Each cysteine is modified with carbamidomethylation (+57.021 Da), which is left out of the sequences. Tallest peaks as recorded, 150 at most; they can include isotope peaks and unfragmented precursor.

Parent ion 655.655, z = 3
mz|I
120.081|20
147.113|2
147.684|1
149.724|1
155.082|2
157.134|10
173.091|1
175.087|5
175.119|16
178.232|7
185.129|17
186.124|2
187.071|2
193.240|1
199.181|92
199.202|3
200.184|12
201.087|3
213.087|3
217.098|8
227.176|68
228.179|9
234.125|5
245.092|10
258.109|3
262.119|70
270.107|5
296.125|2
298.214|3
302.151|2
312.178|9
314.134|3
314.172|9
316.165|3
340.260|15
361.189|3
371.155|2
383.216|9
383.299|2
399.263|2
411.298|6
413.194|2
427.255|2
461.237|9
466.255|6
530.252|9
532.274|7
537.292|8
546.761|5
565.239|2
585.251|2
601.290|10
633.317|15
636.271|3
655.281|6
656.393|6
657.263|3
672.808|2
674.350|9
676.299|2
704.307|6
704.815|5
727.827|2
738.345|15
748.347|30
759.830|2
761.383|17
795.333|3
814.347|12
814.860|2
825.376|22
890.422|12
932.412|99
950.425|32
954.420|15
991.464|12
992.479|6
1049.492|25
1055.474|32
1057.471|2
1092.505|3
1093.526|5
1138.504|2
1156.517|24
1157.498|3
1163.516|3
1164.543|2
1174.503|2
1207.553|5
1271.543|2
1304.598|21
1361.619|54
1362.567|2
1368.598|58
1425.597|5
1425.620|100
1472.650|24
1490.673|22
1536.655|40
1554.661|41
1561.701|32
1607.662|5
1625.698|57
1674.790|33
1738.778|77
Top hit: LILAEGPDTTESHAM[+15.9949]AHR - confident
Intensity explained: 68%
From protein: Translation initiation factor eIF2B subunit beta (LOC113492244, A0A7E5VAX0)
Residues: 190-207
Species: Trichoplusia ni
Precursor neutral mass: 1963.943 Da
Peak identities:
155.082	internal-GP
157.134	internal-LA-CO
173.091	internal-AE-CO
175.119	y1
185.129	internal-LA
187.071	internal-EG
199.181	a2
200.184	a2 iso1
201.087	internal-AE
213.087	internal-PD
227.176	b2
228.179	b2 iso1
258.109	internal-AEG
270.107	internal-GPD
296.125	internal-PDT-H2O
298.214	internal-ILA
312.178	y2
314.134	internal-PDT
314.172	internal-LAE
340.260	b3
371.155	internal-GPDT
383.216	y3
383.299	a4
411.298	b4
413.194	y7²⁺
427.255	internal-ILAE
466.255	y4-CH4SO
530.252	y4
537.292	y5-CH4SO
601.290	y5
636.271	y11²⁺
674.350	y6-CH4SO
704.307	y13-H2O²⁺
704.815	y13-H2O²⁺ iso1
738.345	y6
761.383	y7-CH4SO
825.376	y7
890.422	y8-CH4SO
954.420	y8
1055.474	y9
1138.504	y10-H2O
1156.517	y10
1207.553	y11-CH4SO
1271.543	y11
1304.598	y12-CH4SO
1361.619	y13-CH4SO
1368.598	y12
1425.620	y13
1490.673	y14-CH4SO
1536.655	y14-H2O
1554.661	y14
1561.701	y15-CH4SO
1625.698	y15
1674.790	y16-CH4SO
1738.778	y16

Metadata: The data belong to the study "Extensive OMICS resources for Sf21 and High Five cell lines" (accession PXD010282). The study's record names Spodoptera frugiperda and Trichoplusia ni. Conditions of this sample: strain: High Five; material: cells; extract: tryptic peptides, high pH reversed-phase prefractionated; method: MaxQuant Andromeda peak list, HCD FTMS. The protein sample was treated with trypsin for digestion. The peak lists were processed by MaxQuant, which moves fragments of known charge to their 1+ m/z.